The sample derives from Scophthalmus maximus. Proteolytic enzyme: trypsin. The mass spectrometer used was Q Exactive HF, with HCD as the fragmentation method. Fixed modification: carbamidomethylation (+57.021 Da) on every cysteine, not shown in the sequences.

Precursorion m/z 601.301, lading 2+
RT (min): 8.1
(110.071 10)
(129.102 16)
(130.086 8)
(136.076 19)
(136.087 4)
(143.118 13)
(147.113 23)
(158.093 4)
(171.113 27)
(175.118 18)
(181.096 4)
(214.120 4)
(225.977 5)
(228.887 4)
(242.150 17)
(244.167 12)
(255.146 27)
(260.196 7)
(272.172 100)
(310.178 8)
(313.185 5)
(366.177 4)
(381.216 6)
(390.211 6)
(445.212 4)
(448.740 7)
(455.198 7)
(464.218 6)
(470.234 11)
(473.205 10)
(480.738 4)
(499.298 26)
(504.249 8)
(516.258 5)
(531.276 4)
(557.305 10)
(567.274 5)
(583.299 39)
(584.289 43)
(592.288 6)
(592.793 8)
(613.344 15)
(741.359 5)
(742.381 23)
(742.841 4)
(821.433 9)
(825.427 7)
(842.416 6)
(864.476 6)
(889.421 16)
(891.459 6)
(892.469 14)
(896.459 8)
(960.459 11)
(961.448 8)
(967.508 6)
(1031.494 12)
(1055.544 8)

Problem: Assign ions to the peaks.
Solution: b2 at 171.113 | y4 at 499.298 | y6 at 742.381 | y1 at 175.118 | b3 at 242.150 | y7 at 889.421 | y5 at 613.344 | a2 at 143.118 | y9 at 1031.494 | y8 at 960.459 | y8-CH4SO at 896.459 | precursor-NH3(2+) at 592.793 | y7-CH4SO at 825.427 | precursor-H2O(2+) at 592.288 | b4 at 313.185 | y9(2+) at 516.258 | y8(2+) at 480.738 | y7(2+) at 445.212 | y1-NH3 at 158.093 | int. AAA at 214.120

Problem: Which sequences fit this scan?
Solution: VAAAM[Oxidation]ENPNLR (prob. 99%)

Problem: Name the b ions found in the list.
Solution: b2, b3 and b4.